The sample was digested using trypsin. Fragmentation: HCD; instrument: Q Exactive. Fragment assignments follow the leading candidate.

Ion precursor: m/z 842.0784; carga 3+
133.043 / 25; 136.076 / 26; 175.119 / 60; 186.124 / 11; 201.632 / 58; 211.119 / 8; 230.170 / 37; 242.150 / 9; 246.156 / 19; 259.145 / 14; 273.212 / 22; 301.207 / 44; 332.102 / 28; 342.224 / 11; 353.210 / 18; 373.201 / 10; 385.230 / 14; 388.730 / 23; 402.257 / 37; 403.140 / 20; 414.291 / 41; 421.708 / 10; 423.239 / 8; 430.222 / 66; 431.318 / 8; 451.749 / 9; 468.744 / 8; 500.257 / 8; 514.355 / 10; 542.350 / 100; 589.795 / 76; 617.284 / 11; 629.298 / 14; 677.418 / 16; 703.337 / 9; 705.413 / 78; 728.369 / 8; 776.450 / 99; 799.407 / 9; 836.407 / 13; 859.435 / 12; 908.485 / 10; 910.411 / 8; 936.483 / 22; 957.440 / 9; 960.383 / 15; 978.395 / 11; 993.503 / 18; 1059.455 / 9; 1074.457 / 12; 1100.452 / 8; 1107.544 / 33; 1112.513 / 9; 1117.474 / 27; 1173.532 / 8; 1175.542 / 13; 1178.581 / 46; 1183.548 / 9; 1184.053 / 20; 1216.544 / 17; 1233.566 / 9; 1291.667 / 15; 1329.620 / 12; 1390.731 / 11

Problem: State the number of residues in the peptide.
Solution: A total of 20 residues.

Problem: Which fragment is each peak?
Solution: 175.119: y1 +R | 402.257: y3 +AR | 201.632: y3++ | 259.145: y4++ +D | 373.201: y6++ +VE | 859.435: y7 +N | 430.222: y7++ | 1233.566: y10 +VC[Carbamidomethyl]D | 617.284: y10++ | 910.411: y16++ | 1112.513: y19++ +LQY | 301.207: b1 +[TMT6plex]-A | 414.291: b2 +L | 542.350: b3 +Q | 705.413: b4 +Y | 776.450: b5 +A | 936.483: b6 +C[Carbamidomethyl] | 993.503: b7 +G | 1107.544: b8 +N | 1178.581: b9 +A | 1291.667: b10 +L | 1390.731: b11 +V | 385.230: y3-NH3 | 500.257: y4-NH3 | 629.298: y5-NH3 | 728.369: y6-NH3 | 421.708: y7-NH3++ | 957.440: y8-NH3 | 1117.474: y9-NH3 | 1216.544: y10-NH3 | 1329.620: y11-NH3 | 273.212: a1 | 514.355: a3 | 677.418: a4 | 908.485: a6 | 836.407: p-NH3+++ | 242.150: internal LQ | 332.102: internal C[Carbamidomethyl]GN | 403.140: internal AC[Carbamidomethyl]GN | 133.043: imm(C(cam)) | 136.076: imm(Y) | 230.170: whole tag

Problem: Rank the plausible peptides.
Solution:
* [TMT6plex]-ALQYAC[Carbamidomethyl]GNALVC[Carbamidomethyl]DNVEDARR (secure)

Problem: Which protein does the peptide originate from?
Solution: Structural maintenance of chromosomes protein 1A (SMC1A, Q14683), residues 608 to 627.

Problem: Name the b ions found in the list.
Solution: b1, b2, b3, b4, b5, b6, b7, b8, b9, b10 and b11.